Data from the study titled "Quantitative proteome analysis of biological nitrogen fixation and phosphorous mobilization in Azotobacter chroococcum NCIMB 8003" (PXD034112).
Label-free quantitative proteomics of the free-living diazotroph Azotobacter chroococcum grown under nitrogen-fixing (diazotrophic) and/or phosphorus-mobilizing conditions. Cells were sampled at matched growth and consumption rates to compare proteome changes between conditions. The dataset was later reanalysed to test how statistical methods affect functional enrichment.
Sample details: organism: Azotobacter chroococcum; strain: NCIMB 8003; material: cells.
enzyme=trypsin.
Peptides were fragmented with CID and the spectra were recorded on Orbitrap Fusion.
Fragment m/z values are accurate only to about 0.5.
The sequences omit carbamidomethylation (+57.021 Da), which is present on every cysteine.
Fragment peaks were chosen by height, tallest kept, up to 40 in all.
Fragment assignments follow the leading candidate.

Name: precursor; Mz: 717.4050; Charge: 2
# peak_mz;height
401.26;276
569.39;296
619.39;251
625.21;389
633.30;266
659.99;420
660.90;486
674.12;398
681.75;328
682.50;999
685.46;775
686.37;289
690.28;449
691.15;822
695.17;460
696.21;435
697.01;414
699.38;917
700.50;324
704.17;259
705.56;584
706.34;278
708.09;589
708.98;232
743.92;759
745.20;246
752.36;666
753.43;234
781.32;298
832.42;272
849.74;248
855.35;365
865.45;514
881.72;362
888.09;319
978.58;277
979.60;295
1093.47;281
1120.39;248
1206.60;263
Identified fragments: 682.50 b6, 752.36 y6, 708.09 precursor-18^2, 865.45 y7, 569.39 b5, 1093.47 y9, 978.58 y8, 401.26 y3, 1206.60 y10, 753.43 y6 isotope
Best candidate: KVIDLIGFM[Oxidation]PER [firm, 99%]
Elemental formula: C65H108N16O18S
Monoisotopic mass: 1432.7748 Da
Cleavages seen: 6 of 11
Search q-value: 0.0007
Precursor neutral mass: 1432.795 Da
Order not shown by the fragments: K1-V2, G7-M9, P10-R12